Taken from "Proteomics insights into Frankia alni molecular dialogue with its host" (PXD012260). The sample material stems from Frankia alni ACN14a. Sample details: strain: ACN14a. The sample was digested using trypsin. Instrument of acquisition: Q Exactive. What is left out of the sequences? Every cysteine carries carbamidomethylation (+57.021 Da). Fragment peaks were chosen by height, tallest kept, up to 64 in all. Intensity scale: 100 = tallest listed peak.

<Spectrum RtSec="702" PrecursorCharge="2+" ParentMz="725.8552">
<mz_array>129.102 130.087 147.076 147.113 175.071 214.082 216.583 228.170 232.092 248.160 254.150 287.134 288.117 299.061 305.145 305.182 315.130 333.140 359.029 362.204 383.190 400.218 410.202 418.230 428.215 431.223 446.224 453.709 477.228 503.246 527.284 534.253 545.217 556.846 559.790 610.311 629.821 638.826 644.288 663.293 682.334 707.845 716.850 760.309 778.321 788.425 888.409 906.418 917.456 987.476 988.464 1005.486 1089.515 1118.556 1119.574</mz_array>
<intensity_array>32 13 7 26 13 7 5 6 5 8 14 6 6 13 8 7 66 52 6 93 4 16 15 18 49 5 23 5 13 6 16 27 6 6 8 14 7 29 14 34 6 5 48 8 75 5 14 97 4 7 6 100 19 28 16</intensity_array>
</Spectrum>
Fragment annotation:
147.113: y1 +K
248.160: y2 +T
305.182: y3 +G
362.204: y4 +G
477.228: y5 +D
534.253: y6 +G
663.293: y7 +E
778.321: y8 +D
906.418: y9 +K
453.709: y9^2
1005.486: y10 +V
503.246: y10^2
559.790: y11^2 +I
610.311: y12^2 +T
638.826: y13^2 +G
682.334: y14^2 +S
175.071: b2 +SS
232.092: b3 +G
333.140: b4 +T
446.224: b5 +I
917.456: b9
1089.515: b11 +GD
129.102: y1-18
130.087: y1-17
760.309: y8-18
888.409: y9-18
987.476: y10-18
988.464: y10-17
629.821: y13-18^2
214.082: b3-18
315.130: b4-18
428.215: b5-18
527.284: b6-18
644.288: b14-17^2
147.076: a2
305.145: a4
418.230: a5
716.850: parent-18^2
228.170: int. VK
Interpretation: SSGTIVKDEGDGGTK (99%)
Chemical formula: C58H99N17O26; Monoisotopic mass: 1449.6947 Da; Intensity explained: 86%; Cleavages seen: 14 of 14; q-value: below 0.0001; Protein: Electron transfer flavoprotein subunit beta (fixA, Q0RDG6); Protein positions: 236-250; Species: Frankia alni; Precursor neutral mass: 1449.696 Da